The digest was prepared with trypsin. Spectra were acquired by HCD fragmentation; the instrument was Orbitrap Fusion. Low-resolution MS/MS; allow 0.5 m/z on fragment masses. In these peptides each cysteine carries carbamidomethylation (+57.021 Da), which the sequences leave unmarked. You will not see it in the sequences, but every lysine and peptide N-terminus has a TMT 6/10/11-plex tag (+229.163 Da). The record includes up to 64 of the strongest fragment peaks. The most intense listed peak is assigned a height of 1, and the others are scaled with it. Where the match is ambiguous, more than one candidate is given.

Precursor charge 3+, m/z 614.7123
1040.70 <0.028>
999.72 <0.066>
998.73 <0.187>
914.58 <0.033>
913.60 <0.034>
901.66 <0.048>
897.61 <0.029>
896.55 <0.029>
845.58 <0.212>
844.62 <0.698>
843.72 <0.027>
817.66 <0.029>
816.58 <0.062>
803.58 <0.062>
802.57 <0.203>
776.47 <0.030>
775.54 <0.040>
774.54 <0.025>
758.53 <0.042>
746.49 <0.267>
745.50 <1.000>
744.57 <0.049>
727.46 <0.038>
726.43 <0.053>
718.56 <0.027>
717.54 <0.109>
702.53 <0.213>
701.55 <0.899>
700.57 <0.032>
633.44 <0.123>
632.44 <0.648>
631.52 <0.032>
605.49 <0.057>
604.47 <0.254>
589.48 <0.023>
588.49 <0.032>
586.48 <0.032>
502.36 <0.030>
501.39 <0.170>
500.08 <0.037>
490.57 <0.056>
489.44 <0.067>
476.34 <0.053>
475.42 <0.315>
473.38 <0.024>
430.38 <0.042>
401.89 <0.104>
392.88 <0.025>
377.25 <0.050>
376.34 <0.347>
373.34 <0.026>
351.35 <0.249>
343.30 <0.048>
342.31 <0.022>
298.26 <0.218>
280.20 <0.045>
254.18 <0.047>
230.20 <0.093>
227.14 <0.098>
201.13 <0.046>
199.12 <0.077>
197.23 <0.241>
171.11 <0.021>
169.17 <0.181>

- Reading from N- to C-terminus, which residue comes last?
  K, lysine.

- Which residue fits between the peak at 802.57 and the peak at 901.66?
  The interval measures 99.09 and matches valine (V), residue mass 99.07.

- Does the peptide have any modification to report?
  No, there is none to report.

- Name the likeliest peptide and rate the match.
  LSAMLVPVTPEVK
Estimated confidence: almost certain
Alternatives: none

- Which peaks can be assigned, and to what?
  343.30 b1; 351.35 y4^2; 376.34 y1; 377.25 y1+i; 401.89 y5^2; 430.38 b2; 473.38 a3; 475.42 y2; 476.34 y2+i; 500.08 y7^2; 501.39 b3; 502.36 b3+i; 586.48 y3-H2O; 604.47 y3; 605.49 y3+i; 632.44 b4; 633.44 b4+i; 701.55 y4; 702.53 y4+i; 717.54 a5; 745.50 b5; 746.49 b5+i; 802.57 y5; 803.58 y5+i; 844.62 b6; 845.58 b6+i; 901.66 y6; 998.73 y7; 999.72 y7+i; 1040.70 b8

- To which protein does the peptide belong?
  High mobility group nucleosome-binding domain-containing protein 5 (HMGN5, P82970), residues 23 to 35.